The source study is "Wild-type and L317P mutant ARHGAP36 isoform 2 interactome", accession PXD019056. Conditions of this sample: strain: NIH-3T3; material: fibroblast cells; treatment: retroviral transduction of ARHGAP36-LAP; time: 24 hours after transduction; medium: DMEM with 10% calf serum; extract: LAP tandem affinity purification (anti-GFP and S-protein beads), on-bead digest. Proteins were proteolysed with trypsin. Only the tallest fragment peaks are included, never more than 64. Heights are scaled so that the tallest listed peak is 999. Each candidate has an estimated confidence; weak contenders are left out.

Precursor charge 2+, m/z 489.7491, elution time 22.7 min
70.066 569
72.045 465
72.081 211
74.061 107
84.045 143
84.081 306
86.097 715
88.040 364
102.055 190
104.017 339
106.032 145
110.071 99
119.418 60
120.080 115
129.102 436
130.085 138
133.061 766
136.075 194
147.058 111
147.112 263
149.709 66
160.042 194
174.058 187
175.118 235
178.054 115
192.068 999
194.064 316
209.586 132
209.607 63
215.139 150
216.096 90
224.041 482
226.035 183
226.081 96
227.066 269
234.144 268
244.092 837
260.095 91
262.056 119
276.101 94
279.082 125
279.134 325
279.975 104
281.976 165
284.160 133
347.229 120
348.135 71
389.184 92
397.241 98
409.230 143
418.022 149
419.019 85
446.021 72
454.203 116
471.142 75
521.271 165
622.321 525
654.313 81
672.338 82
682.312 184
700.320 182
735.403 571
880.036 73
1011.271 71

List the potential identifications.
DQITC(+71.04)ISK (confidence 0.99)

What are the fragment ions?
74.061 immonium T | 84.045 immonium Q-NH3 | 84.081 immonium K-NH3 | 86.097 immonium L/I | 88.040 a1 | 129.102 y1-H2O | 130.085 y1-NH3 | 147.112 y1 | 216.096 a2 | 226.081 b2-H2O | 227.066 b2-NH3 | 234.144 y2 | 244.092 b2 | 347.229 y3 | 389.184 ITC(+71.04) internal | 521.271 y4 | 622.321 y5 | 735.403 y6

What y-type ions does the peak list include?
y1, y2, y3, y4, y5 and y6.

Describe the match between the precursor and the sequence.
The mass error is -1.6 ppm, as the calculated m/z is 489.7499.